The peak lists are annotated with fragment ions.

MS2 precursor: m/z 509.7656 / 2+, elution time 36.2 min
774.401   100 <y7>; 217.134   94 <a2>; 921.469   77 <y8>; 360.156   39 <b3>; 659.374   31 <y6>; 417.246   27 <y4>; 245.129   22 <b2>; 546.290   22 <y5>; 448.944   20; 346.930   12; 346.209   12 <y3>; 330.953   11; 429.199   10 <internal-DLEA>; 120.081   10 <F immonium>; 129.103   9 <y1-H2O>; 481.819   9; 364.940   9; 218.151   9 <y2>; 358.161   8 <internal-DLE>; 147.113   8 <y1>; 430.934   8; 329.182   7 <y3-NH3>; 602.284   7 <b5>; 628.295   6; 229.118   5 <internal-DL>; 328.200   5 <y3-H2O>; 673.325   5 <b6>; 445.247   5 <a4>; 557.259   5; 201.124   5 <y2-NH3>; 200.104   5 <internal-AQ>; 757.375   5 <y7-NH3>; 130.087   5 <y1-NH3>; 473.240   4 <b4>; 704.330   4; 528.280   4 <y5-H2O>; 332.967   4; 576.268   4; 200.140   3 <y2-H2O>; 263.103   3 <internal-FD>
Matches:
1. PFDLEAQAK, probability 99%
Modified residues: none
Theoretical neutral mass: 1017.5131 Da
Precursor mass error: +3.5 ppm
Protein match: Protein DDI1 homolog 2 (DDI2, Q5TDH0)
Position in protein: 197-205
Residues the ladder does not order: none

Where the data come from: Organism of origin: Homo sapiens. Fragmentation type: HCD.